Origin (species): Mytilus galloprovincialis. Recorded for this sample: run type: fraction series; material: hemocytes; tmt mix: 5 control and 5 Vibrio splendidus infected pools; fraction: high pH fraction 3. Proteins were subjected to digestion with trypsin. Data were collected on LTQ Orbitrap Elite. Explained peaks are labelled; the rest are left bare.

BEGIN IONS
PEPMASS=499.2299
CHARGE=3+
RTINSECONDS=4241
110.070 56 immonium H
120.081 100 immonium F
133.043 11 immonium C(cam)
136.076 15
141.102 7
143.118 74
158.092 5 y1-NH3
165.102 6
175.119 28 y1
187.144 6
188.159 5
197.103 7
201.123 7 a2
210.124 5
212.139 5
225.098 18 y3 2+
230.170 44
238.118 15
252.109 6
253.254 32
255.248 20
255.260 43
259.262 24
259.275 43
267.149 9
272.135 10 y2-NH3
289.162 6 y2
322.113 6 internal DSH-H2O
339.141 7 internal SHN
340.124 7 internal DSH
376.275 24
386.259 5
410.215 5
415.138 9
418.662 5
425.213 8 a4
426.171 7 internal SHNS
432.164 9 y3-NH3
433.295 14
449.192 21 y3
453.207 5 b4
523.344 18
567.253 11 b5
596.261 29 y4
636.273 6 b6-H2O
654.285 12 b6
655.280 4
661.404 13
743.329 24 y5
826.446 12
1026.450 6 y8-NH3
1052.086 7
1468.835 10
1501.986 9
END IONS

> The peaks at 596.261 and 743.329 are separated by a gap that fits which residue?
The match is phenylalanine (F): gap 147.068, residue mass 147.068.

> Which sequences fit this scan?
LDSHNSVFFC(+57.02)NR (prob. 0.99)

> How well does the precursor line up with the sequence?
m/z (calc) = 499.2297; error = +0.3 ppm.